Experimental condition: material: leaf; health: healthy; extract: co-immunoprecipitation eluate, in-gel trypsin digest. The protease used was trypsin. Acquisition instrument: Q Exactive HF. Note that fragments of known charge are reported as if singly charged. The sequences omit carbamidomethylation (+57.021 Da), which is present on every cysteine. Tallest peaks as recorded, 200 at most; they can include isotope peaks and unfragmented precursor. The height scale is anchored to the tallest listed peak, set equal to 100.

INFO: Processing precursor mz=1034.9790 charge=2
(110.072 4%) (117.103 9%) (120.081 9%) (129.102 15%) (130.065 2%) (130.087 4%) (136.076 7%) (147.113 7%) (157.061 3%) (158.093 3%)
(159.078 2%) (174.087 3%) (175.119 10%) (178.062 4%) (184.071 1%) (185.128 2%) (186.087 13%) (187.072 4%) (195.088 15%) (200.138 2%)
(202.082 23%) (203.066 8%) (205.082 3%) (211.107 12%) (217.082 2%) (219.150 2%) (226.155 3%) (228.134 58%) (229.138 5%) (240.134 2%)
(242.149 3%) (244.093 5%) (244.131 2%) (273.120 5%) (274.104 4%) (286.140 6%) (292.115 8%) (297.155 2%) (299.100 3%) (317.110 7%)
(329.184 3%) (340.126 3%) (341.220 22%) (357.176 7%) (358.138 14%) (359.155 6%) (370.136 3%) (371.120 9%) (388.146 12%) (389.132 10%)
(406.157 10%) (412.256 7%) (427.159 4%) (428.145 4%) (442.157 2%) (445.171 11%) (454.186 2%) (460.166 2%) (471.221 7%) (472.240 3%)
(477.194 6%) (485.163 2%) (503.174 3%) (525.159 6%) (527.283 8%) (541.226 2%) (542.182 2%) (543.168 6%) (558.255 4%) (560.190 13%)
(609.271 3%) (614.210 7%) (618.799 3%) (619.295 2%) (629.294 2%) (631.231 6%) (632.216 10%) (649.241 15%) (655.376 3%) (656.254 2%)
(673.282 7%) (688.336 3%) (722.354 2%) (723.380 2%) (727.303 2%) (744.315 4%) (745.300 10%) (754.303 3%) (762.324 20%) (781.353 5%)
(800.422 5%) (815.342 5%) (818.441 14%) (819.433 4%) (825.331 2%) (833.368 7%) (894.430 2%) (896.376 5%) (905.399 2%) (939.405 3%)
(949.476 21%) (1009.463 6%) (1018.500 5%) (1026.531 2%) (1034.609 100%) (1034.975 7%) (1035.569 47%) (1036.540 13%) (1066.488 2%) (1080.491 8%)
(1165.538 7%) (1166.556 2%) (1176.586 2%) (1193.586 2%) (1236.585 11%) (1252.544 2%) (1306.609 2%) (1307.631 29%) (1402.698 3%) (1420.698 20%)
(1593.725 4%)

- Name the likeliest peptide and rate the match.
  VQLADKYMSEAALGDANSDA (99%)

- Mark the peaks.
  136.076  immonium Y
158.093  internal AN-CO
174.087  internal NS-CO
184.071  internal NS-H2O
185.128  internal LA
186.087  internal AN
187.072  y2-H2O
200.138  a2
202.082  internal NS
203.066  internal SD
205.082  y2
211.107  b2-NH3
217.082  internal SE
228.134  b2
229.138  b2 iso1
242.149  internal QL
244.093  internal GDA
244.131  internal DK
273.120  internal ANS
274.104  y3-H2O
286.140  internal LGD
292.115  y3
299.100  internal NSD-H2O
317.110  internal NSD
341.220  b3
357.176  internal ALGD
358.138  internal GDAN
359.155  internal SEAA
388.146  y4-H2O
389.132  y4-NH3
406.157  y4
412.256  b4
460.166  y5-NH3
477.194  y5
527.283  b5
618.799  b11++
631.231  y7-H2O
632.216  y7-NH3
649.241  y7
655.376  b6
744.315  y8-H2O
745.300  y8-NH3
762.324  y8
800.422  b7-H2O
815.342  y9-H2O
818.441  b7
833.368  y9
949.476  b8
1018.500  b9-H2O
1034.975  prec++
1236.585  b11
1307.631  b12
1402.698  b13-H2O
1420.698  b13

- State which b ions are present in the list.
  b2, b3, b4, b5, b6, b7, b8, b11, b12 and b13.